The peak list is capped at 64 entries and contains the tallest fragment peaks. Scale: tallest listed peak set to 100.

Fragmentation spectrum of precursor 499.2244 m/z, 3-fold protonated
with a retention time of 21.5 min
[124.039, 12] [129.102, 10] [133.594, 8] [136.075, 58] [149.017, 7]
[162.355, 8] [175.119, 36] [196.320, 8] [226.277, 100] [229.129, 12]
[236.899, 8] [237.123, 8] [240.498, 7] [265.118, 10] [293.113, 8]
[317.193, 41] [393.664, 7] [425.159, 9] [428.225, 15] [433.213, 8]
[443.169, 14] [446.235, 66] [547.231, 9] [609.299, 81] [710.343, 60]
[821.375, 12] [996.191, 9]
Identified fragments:
609.299  y5+
446.235  y4+
710.343  y6+
136.075  imm(Y)
317.193  y3+
175.119  y1+
428.225  y4-H2O+
443.169  b4+
821.375  y7-NH3+
229.129  y2-NH3+
265.118  internal-TY
425.159  b4-H2O+
293.113  internal-YE
237.123  internal-TY-CO
393.664  b7++
ID: GM[Oxidation]HTSQQTYEAAR
How sure: 0.99
Other candidates: none in contention
Modified residues: oxidation on M2
Molecular formula: C60H94N20O23S
Intensity explained: 69%
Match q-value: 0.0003
Source protein: 3-hydroxybutyryl-CoA dehydrogenase (CHLRE_12g534350v5, A0A2K3D509)
Organism: Chlamydomonas reinhardtii
Measured neutral mass: 1494.651 Da
Stretches of unproven order: G1-T4, S5-Q7

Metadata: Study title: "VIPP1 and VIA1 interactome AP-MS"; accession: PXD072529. The study's record names Synechocystis sp. PCC 6803 and Chlamydomonas reinhardtii. Proteins were digested with trypsin. The experiment used HCD for fragmentation.